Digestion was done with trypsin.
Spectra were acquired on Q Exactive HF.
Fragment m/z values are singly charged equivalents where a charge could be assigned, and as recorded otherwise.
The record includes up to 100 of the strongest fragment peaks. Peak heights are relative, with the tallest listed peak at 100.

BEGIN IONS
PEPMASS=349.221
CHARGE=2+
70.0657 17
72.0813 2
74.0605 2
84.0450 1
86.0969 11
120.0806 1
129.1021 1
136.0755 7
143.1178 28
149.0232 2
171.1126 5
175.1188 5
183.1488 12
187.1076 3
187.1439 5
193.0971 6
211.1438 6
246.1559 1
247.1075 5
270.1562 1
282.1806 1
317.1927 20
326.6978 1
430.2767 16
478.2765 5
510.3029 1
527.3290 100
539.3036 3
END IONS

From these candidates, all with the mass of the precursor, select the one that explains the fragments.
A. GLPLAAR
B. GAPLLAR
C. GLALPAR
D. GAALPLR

(A)
The b and y ion matches total 6 for A, 2 for B, 4 for C and 1 for D.

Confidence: 98%
Annotated peaks: y1+ at 175.1188, y2+ at 246.1559, y3+ at 317.1927, y4+ at 430.2767, y5+ at 527.3290, b2+ at 171.1126, y5-NH3+ at 510.3029, a2+ at 143.1178, int LP-CO at 183.1488, int LP at 211.1438, int PLA at 282.1806, imm(P) at 70.0657, imm(L/I) at 86.0969